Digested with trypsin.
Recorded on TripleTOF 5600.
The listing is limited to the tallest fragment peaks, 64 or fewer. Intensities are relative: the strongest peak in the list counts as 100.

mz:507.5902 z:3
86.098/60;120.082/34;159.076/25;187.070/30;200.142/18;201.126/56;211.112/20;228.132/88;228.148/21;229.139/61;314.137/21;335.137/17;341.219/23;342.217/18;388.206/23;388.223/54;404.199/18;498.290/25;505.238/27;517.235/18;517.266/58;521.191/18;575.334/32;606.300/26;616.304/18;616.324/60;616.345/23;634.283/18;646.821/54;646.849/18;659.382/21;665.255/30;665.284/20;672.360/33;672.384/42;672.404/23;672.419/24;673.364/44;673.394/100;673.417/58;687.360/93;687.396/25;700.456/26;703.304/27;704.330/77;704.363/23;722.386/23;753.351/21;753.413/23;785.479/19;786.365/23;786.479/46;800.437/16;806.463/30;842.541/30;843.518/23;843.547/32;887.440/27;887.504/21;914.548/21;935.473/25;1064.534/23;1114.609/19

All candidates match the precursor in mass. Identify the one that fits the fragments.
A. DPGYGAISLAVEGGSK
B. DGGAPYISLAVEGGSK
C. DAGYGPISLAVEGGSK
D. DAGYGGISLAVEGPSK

Select D (DAGYGGISLAVEGPSK). b and y ions matched: 0 for A, 0 for B, 2 for C and 9 for D.

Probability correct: 0.99
Annotation: 388.223: y4, 517.266: y5, 616.324: y6, 687.360: y7, 800.437: y8, 1114.609: y12, 187.070: b2, 521.191: b6, 634.283: b7, 703.304: b8-H2O, 887.440: b10-H2O, 159.076: a2, 228.132: GGI internal, 86.098: imm. L/I